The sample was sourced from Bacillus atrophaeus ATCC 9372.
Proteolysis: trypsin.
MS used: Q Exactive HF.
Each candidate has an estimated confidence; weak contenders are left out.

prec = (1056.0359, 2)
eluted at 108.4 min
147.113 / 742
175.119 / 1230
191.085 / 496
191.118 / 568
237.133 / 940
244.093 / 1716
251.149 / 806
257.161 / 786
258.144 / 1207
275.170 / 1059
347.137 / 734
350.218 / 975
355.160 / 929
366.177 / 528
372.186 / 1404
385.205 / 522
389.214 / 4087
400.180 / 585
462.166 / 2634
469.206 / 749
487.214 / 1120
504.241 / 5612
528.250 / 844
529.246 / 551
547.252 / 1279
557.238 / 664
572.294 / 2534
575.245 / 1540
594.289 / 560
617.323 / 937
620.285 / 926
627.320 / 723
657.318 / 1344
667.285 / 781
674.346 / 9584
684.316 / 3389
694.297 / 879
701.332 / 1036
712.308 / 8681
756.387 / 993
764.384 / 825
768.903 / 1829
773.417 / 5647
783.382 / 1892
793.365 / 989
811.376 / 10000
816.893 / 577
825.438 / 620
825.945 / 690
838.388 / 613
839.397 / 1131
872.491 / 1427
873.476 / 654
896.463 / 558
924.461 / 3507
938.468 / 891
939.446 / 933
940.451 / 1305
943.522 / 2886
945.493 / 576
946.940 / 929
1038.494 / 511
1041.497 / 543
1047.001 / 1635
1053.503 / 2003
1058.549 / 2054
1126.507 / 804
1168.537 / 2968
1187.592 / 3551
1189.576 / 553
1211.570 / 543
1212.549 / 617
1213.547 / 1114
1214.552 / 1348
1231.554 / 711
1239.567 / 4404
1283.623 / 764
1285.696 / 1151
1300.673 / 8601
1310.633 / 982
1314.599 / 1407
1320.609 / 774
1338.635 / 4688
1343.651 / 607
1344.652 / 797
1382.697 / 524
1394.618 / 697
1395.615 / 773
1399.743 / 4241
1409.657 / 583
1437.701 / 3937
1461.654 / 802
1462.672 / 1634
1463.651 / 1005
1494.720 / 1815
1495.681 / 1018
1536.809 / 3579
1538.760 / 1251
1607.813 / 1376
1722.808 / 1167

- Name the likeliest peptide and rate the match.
  SMQDLHVIEDAVVGIDNQK (90%)

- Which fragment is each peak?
  y1 = 147.113, y2 = 275.170, y3 = 389.214, y4 = 504.241, y5 = 617.323, y6 = 674.346, y7 = 773.417, y8 = 872.491, y9 = 943.522, y10 = 1058.549, y11 = 1187.592, y12 = 1300.673, y13 = 1399.743, y14 = 1536.809, y14++ = 768.903, y15++ = 825.438, b3 = 347.137, b4 = 462.166, b5 = 575.245, b6 = 712.308, b7 = 811.376, b8 = 924.461, b9 = 1053.503, b10 = 1168.537, b11 = 1239.567, b11++ = 620.285, b12 = 1338.635, b13 = 1437.701, b14 = 1494.720, b15 = 1607.813, y2-H2O = 257.161, y2-NH3 = 258.144, y3-NH3 = 372.186, y4-NH3 = 487.214, y6-NH3 = 657.318, y7-NH3 = 756.387, y17-NH3++ = 938.468, b5-H2O = 557.238, b6-H2O = 694.297, b7-H2O = 793.365, b12-H2O = 1320.609, a2 = 191.085, a5 = 547.252, a6 = 684.316, a7 = 783.382, a8 = 896.463, a11 = 1211.570, a12 = 1310.633, internal HV = 237.133, internal QD = 244.093, internal LH = 251.149, internal LHV = 350.218, internal DLH = 366.177, internal GIDN = 400.180, y15++ M+1 = 825.945

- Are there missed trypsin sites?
  The peptide contains none.

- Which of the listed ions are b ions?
  b3, b4, b5, b6, b7, b8, b9, b10, b11, b12, b13, b14 and b15.